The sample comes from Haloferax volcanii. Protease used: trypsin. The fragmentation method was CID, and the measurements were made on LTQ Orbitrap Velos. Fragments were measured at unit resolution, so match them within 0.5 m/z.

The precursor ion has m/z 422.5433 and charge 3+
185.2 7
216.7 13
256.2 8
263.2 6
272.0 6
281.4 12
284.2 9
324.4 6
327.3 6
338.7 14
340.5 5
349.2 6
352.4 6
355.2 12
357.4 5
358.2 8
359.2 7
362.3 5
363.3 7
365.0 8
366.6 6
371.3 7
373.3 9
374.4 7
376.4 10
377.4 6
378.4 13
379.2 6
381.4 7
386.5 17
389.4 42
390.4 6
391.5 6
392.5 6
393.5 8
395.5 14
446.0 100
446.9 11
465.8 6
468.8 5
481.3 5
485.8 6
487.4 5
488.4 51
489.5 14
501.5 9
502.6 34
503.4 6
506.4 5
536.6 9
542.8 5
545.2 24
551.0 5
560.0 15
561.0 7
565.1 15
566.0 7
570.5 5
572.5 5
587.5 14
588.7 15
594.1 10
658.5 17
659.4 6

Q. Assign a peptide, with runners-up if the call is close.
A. M[Oxidation]DILTDETRR (confidence 99%)

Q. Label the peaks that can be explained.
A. {"216.7": "y3 2+", "281.4": "y4 2+", "338.7": "y5 2+", "389.4": "y6 2+", "446.0": "y7 2+", "502.6": "y8 2+", "560.0": "y9 2+"}

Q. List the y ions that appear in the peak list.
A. y3, y4, y5, y6, y7, y8 and y9.

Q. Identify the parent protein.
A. O-methyltransferase (FQA18_03810, A0A6C0UXE6), residues 1 to 10; it is shared, with other genes numbering 1.

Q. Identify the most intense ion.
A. The peak at m/z 446.0 belongs to y7 2+, i.e. the last 7 residues (LTDETRR), charge 2+.

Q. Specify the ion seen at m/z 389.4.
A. Peak at m/z 389.4, assigned y6 2+: the last 6 residues (TDETRR), charge 2+.